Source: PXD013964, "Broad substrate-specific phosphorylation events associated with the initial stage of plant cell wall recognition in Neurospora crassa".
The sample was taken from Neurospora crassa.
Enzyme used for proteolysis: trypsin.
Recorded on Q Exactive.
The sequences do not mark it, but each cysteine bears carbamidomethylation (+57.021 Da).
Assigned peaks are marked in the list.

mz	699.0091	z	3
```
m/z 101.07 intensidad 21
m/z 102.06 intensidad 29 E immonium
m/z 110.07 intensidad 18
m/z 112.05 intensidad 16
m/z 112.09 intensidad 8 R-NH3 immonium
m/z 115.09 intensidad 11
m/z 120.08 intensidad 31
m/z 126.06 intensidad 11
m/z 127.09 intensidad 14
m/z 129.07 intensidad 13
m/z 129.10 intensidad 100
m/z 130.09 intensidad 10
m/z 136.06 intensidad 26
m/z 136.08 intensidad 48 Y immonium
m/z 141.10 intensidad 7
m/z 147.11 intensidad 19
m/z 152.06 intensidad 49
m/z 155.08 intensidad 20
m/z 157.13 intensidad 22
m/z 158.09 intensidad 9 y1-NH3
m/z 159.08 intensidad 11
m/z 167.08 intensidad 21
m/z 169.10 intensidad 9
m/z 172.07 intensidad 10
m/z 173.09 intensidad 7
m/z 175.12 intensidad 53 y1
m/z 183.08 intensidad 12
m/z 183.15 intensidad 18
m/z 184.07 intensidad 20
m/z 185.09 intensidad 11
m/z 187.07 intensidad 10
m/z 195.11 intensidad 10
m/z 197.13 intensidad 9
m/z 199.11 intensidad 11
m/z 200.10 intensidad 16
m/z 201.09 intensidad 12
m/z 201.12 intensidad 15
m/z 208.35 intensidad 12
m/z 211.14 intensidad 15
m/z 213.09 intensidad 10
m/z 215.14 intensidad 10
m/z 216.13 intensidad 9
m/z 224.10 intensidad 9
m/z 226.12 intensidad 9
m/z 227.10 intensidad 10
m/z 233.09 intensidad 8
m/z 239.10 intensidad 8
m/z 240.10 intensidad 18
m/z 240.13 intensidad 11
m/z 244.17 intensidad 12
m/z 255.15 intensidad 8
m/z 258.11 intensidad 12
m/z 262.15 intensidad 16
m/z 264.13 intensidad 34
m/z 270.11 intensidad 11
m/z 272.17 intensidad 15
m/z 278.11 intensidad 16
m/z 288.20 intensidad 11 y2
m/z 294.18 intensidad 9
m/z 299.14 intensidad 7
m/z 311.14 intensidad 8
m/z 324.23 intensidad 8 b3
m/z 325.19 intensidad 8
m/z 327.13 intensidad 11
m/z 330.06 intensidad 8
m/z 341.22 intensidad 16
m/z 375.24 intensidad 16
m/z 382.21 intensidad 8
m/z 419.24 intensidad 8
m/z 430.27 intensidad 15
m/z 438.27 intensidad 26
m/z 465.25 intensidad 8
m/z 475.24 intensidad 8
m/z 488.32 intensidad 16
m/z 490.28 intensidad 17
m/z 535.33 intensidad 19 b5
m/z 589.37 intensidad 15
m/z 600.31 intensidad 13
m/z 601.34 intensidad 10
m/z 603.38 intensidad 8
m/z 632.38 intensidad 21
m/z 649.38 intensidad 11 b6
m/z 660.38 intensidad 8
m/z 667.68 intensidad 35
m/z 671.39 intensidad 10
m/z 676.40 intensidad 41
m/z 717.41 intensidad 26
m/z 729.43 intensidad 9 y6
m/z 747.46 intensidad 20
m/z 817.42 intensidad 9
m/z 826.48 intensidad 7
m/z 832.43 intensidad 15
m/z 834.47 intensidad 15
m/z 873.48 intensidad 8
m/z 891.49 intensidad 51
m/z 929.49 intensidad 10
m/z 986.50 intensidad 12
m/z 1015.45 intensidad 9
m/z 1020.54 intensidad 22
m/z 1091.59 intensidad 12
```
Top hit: IIPPNNCKY(+79.97)EGGLDRLR [fairly high]
Calculated monoisotopic mass: 2094.0082 Da | Share of listed intensity explained: 13% | Bonds covered: 6 of 16 | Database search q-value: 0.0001 | Protein match: RNA 3'-terminal phosphate cyclase domain-containing protein (NCU09704, Q7S2S2) | Residues: 8-24 | Taxon: Neurospora crassa | Precursor neutral mass: 2094.005 Da